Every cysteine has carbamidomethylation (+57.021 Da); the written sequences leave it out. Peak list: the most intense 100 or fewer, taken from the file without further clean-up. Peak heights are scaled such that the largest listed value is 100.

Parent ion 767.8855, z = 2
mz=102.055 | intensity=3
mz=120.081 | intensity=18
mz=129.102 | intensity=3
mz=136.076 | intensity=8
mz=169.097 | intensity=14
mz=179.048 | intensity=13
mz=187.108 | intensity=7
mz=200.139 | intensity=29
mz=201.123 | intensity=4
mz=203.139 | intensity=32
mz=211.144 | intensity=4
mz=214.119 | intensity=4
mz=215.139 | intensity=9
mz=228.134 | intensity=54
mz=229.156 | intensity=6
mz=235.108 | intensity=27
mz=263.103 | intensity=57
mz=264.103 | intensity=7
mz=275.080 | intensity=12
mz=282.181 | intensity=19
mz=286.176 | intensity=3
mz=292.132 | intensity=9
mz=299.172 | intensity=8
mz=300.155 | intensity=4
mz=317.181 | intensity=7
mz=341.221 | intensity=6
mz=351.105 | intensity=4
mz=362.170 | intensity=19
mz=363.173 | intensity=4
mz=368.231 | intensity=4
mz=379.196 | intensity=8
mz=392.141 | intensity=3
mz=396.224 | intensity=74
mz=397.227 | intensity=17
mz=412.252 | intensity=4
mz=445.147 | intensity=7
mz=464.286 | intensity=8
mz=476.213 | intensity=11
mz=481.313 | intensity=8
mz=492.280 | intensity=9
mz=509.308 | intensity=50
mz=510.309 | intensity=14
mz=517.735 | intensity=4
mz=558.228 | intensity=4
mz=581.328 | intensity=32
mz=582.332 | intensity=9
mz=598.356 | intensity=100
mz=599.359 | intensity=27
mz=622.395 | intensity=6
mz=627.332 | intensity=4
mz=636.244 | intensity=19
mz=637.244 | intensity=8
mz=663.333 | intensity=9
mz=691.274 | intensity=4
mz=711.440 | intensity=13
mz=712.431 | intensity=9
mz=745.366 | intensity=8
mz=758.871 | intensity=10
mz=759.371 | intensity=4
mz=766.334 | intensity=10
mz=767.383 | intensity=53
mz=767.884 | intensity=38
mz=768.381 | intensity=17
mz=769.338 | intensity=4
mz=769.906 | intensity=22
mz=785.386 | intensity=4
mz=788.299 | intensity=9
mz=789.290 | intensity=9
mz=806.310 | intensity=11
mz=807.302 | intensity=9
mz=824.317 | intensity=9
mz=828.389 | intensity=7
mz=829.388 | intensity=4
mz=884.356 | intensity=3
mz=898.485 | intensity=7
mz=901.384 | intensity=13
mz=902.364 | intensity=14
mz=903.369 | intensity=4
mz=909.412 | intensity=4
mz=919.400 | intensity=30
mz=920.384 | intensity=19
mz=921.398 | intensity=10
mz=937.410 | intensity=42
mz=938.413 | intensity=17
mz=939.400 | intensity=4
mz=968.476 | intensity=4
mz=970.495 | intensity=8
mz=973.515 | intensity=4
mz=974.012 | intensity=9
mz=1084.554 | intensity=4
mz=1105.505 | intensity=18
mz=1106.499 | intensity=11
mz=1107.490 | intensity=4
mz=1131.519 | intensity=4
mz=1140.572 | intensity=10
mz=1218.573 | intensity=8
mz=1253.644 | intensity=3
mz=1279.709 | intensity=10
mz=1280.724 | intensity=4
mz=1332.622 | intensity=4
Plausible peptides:
#1 DFVNCSTLPALNLA [very strong]
Chemical formula: C67H107N17O22S
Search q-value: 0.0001
Protein: Myeloperoxidase (MPO, P05164)
Position in protein: 726-739
Taxon: Homo sapiens
Precursor neutral mass: 1533.756 Da
Order taken from the database: D1-F2, S6-T7, P9-A10, L13-A14
Annotation:
120.081	imm F
169.097	internal-PA
200.139	internal-LN-CO
203.139	y2
211.144	internal-LP
214.119	internal-VN
215.139	internal-TL
228.134	internal-LN
235.108	a2
263.103	b2
264.103	b2 iso1
275.080	internal-NC
282.181	internal-LPA
299.172	y3-H2O
300.155	y3-NH3
317.181	y3
341.221	internal-LNL
362.170	b3
363.173	b3 iso1
396.224	internal-PALN
397.227	internal-PALN iso1
412.252	y4-H2O
476.213	b4
509.308	internal-PALNL
510.309	internal-PALNL iso1
581.328	y6-NH3
582.332	y6-NH3 iso1
598.356	y6
599.359	y6 iso1
636.244	b5
637.244	b5 iso1
711.440	y7
758.871	prec-H2O^2+
759.371	prec-H2O^2+ iso1
767.884	prec^2+
768.381	prec^2+ iso1
806.310	b7-H2O
807.302	b7-NH3
824.317	b7
909.412	a8
919.400	b8-H2O
920.384	b8-NH3
937.410	b8
938.413	b8 iso1
1105.505	b10
1218.573	b11
1332.622	b12

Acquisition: Organism(s): Homo sapiens. Sample conditions: material: tracheal aspirate; clinical group: intubated premature infant with lung injury. The proteins were cleaved with trypsin. Spectra were acquired by HCD fragmentation; the instrument was Q Exactive.